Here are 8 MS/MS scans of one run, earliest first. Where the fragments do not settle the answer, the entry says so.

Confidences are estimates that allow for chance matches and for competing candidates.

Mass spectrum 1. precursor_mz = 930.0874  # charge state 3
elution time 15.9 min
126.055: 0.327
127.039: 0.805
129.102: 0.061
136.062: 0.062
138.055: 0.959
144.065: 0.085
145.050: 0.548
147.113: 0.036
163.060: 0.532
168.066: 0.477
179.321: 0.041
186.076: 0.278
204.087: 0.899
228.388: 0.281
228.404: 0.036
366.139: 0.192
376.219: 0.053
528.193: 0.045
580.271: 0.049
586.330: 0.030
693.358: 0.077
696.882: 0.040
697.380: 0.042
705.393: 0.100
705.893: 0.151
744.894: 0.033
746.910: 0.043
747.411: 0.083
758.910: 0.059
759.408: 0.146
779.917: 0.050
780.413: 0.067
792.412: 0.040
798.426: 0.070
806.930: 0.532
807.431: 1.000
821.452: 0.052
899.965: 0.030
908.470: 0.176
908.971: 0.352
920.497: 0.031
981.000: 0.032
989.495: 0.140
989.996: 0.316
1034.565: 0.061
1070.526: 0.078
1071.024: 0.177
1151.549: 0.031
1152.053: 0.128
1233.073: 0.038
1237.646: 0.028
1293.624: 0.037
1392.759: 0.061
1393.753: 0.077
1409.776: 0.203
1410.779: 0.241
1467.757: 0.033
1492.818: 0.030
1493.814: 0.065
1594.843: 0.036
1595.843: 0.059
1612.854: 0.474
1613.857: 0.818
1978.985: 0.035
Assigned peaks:
y1 +K: 147.113
y3 +TQ: 376.219
b5: 580.271
b6 +L: 693.358
b7 +K: 821.452
b9 +NV: 1034.565
y1-H2O: 129.102
ox HexNAc fragment: 138.055
ox HexNAc fragment: 144.065
ox HexNAc-2H2O: 168.066
ox HexNAc-H2O: 186.076
ox HexNAc: 204.087
ox HexHexNAc: 366.139
ox Hex2HexNAc: 528.193
Y0++: 705.393
Y1++: 806.930
Y2++: 908.470
Y3++: 989.495
Y4++: 1070.526
Y5++: 1151.549
Y0: 1409.776
Y1: 1612.854
Y0++ isotope: 705.893
Y1++ isotope: 807.431
Y2++ isotope: 908.971
Y3++ isotope: 989.996
Y4++ isotope: 1071.024
Y0 isotope: 1410.779
Y1 isotope: 1613.857
Candidates:
- VLDDHLKN[Glycan:HexNAc2Hex6]VTQK (90%)
Monoisotopic mass: 2787.2431 Da; Mass error: -1.0 ppm; Explained intensity: 67%; Bond coverage: 5 of 11; Measured neutral mass: 2787.240 Da

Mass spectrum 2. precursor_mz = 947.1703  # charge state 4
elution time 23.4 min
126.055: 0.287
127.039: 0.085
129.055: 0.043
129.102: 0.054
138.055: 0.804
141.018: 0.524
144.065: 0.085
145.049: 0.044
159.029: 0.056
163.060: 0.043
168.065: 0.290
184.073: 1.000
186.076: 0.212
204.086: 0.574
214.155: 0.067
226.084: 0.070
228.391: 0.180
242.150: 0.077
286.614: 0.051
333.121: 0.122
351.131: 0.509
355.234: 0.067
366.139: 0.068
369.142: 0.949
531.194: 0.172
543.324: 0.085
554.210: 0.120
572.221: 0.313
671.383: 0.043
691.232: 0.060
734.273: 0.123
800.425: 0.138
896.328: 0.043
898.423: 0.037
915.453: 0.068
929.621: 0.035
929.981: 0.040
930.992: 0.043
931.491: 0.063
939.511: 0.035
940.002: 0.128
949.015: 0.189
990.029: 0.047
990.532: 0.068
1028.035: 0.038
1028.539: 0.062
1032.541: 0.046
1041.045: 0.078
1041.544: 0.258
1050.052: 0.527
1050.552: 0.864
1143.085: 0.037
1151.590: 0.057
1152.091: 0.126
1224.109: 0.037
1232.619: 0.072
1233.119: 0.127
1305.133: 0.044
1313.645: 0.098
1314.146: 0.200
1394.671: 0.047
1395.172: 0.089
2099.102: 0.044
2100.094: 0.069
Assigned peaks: none made
Candidates: unidentified
Measured neutral mass: 3784.652 Da

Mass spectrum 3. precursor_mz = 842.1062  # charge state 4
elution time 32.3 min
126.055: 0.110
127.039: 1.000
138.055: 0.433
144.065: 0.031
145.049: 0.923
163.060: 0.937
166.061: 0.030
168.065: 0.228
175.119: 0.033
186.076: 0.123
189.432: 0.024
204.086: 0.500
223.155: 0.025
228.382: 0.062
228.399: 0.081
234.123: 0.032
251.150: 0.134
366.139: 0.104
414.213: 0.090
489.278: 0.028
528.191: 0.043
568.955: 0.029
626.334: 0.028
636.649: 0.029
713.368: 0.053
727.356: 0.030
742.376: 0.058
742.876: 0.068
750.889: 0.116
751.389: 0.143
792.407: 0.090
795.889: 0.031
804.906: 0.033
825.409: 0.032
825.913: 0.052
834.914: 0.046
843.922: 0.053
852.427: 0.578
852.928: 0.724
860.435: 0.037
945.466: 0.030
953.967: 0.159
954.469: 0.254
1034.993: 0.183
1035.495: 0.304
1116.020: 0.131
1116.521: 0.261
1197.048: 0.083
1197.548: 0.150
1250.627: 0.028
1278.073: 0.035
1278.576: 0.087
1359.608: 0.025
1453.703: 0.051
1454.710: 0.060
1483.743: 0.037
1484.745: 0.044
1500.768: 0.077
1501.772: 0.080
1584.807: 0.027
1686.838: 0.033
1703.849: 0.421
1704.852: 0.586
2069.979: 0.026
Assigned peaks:
y1 +R: 175.119
y4 +NSI: 489.278
y5 +H: 626.334
y6 +S: 713.368
y7 +F: 860.435
y10 +YLN: 1250.627
b2 +LH: 251.150
b3 +Y: 414.213
a2: 223.155
ox HexNAc fragment: 138.055
ox HexNAc fragment: 144.065
ox HexNAc-2H2O: 168.065
ox HexNAc-H2O: 186.076
ox HexNAc: 204.086
ox HexHexNAc: 366.139
ox Hex2HexNAc: 528.191
Y0++: 750.889
Y1++: 852.427
Y2++: 953.967
Y3++: 1034.993
Y4++: 1116.020
Y5++: 1197.048
Y0: 1500.768
Y1: 1703.849
Y0++ isotope: 751.389
Y1++ isotope: 852.928
Y2++ isotope: 954.469
Y3++ isotope: 1035.495
Y4++ isotope: 1116.521
Y5++ isotope: 1197.548
Y0 isotope: 1501.772
Y1 isotope: 1704.852
Candidates:
- LHYLN[Glycan:HexNAc2Hex9]FSHNSIR (90%)
Monoisotopic mass: 3364.3975 Da; Mass error: -0.5 ppm; Explained intensity: 59%; Bond coverage: 7 of 11; Measured neutral mass: 3364.396 Da

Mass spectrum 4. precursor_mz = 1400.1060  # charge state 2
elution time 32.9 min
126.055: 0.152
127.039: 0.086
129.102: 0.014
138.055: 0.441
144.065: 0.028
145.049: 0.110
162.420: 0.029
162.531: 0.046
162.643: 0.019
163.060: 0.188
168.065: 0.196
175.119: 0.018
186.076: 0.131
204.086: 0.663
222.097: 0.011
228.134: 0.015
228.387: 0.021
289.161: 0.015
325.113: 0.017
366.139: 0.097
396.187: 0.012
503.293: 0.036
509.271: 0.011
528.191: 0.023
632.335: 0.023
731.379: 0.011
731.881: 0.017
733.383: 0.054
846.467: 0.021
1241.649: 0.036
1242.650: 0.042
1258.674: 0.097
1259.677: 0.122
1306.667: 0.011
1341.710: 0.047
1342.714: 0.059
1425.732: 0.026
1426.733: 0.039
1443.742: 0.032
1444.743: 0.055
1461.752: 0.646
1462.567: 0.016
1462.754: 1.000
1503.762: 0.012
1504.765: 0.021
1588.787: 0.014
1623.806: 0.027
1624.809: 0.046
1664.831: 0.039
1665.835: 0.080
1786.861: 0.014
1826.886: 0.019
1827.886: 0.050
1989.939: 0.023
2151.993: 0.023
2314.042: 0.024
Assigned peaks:
y1 +R: 175.119
y2 +N: 289.161
y4 +TL: 503.293
y5 +E: 632.335
y6 +T: 733.383
y7 +L: 846.467
b3 +GVA: 228.134
b5-NH3: 396.187
b6-NH3: 509.271
a2: 129.102
ox HexNAc fragment: 138.055
ox HexNAc fragment: 144.065
ox HexNAc-2H2O: 168.065
ox HexNAc-H2O: 186.076
ox HexNAc: 204.086
ox HexHexNAc: 366.139
ox Hex2HexNAc: 528.191
Y1++: 731.379
Y0: 1258.674
Y1: 1461.752
Y2: 1664.831
Y3: 1826.886
Y1++ isotope: 731.881
Y0 isotope: 1259.677
Y1 isotope: 1462.754
Candidates:
- GVAAN[Glycan:HexNAc2Hex7]LTETLNR (90%)
Monoisotopic mass: 2798.1962 Da; Mass error: +0.4 ppm; Explained intensity: 73%; Bond coverage: 7 of 11; Measured neutral mass: 2798.197 Da

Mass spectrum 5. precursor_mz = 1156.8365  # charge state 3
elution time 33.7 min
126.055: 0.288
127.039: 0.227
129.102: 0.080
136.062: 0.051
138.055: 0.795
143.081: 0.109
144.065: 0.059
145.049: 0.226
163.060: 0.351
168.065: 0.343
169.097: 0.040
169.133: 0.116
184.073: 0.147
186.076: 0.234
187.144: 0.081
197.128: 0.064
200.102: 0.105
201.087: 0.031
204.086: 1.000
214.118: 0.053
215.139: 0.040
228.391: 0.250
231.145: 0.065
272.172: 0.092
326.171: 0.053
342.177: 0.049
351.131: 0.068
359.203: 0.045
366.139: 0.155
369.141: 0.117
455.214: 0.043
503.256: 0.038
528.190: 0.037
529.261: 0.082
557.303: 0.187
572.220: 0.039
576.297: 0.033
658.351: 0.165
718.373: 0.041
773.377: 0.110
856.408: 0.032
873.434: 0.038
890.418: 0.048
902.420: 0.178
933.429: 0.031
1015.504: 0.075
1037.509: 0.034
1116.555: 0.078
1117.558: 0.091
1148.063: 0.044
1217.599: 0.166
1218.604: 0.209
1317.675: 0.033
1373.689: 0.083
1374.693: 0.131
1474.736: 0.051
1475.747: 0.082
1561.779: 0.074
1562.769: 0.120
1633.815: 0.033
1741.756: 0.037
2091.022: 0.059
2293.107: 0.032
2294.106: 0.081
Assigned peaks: none made
Candidates: unassigned
Measured neutral mass: 3467.488 Da

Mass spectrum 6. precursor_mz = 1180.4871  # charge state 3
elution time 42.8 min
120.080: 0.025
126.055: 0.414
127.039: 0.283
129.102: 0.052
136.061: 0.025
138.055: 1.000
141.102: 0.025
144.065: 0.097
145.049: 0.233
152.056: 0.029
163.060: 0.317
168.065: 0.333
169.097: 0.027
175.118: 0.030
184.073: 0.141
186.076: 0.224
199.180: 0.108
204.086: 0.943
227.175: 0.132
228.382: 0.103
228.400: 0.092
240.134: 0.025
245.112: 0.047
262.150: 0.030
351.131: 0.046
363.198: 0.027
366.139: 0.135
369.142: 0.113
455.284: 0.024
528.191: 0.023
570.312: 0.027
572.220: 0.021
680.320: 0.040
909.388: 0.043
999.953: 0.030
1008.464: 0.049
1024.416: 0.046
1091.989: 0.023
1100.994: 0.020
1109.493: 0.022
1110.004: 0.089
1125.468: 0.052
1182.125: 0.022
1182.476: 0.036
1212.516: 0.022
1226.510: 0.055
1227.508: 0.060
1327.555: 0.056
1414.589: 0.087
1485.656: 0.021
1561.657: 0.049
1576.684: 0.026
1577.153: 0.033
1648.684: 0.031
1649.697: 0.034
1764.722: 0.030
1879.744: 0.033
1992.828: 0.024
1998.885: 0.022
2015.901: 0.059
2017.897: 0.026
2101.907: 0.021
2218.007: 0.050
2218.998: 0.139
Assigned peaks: none made
Candidates: not identified
Measured neutral mass: 3538.439 Da

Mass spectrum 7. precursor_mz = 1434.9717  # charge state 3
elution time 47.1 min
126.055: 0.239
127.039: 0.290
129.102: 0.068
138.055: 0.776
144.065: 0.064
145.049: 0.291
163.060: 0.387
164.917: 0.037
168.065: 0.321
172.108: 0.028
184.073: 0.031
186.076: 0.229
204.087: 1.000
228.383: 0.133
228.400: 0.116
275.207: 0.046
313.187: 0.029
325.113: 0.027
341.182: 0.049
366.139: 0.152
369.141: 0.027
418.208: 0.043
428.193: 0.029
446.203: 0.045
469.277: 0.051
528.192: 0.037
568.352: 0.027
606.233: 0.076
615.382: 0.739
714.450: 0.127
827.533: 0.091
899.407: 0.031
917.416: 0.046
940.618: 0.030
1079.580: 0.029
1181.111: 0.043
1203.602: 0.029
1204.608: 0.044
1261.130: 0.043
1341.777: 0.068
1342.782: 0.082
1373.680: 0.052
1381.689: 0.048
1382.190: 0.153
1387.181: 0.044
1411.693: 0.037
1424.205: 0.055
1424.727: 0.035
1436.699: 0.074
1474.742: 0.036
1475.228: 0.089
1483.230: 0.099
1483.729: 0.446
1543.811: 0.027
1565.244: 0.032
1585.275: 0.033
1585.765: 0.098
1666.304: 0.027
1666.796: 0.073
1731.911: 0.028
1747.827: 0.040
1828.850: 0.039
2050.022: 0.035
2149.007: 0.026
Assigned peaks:
y2 +KK: 275.207
y6: 615.382
y7 +V: 714.450
y8 +L: 827.533
y9 +I: 940.618
y13: 1341.777
y17: 1731.911
y24++: 1261.130
b5: 446.203
b6 +C[Carbamidomethyl]: 606.233
b9 +PTI: 917.416
y1-H2O: 129.102
b5-H2O: 428.193
b9-H2O: 899.407
a5: 418.208
ox HexNAc fragment: 138.055
ox HexNAc fragment: 144.065
ox HexNAc-2H2O: 168.065
ox HexNAc-H2O: 186.076
ox HexNAc: 204.087
ox HexHexNAc: 366.139
ox Hex2HexNAc: 528.192
Y0++: 1381.689
Y1++: 1483.230
internal-VPSG: 341.182
internal-PSGVK: 469.277
y13 isotope: 1342.782
Y0++ isotope: 1382.190
Candidates:
- SGPGFC[Carbamidomethyl]PTIN[Glycan:HexNAc2Hex7]STSDGTNEILVPSGVKK (90%)
Monoisotopic mass: 4301.8878 Da; Mass error: +1.3 ppm; Explained intensity: 60%; Bond coverage: 11 of 26; Measured neutral mass: 4301.893 Da

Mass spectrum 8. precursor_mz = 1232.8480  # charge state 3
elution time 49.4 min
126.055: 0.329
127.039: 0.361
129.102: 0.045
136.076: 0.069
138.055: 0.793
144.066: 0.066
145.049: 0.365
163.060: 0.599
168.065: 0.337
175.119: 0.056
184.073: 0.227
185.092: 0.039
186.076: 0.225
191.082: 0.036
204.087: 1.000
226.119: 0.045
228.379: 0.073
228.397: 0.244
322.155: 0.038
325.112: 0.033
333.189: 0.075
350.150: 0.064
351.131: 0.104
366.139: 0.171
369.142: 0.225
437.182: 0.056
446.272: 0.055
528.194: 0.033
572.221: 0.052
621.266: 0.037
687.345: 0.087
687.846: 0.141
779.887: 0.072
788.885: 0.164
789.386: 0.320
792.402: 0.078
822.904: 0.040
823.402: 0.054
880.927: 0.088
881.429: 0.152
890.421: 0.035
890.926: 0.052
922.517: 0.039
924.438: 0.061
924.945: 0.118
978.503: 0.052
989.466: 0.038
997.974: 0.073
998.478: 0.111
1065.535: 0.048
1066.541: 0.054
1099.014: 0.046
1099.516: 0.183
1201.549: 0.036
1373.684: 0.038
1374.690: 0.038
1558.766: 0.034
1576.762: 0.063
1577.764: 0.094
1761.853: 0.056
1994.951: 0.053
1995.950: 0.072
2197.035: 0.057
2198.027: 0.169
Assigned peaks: none made
Candidates: not identified
Measured neutral mass: 3695.522 Da

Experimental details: Species listed for the study: Spodoptera frugiperda and Trichoplusia ni. Qualitative glycoproteomic survey of the native N-glycoproteome of insect cell lines used for recombinant protein production, looking for non-human glycan features such as phosphorylcholine and glucuronic acid. Whole-cell tryptic digests were enriched for glycopeptides by ion-pairing HILIC, and individual fractions were analysed by LC-MS/MS. These runs are fractions of a single pooled Sf9 sample. The sample: strain: Sf9; material: whole cell lysate; medium: IPL-41 medium without additives; time: 4 days; extract: tryptic glycopeptides, IP-HILIC enriched; fraction: IP-HILIC fraction 35. The digestion used trypsin. Instrument: Orbitrap Exploris 480.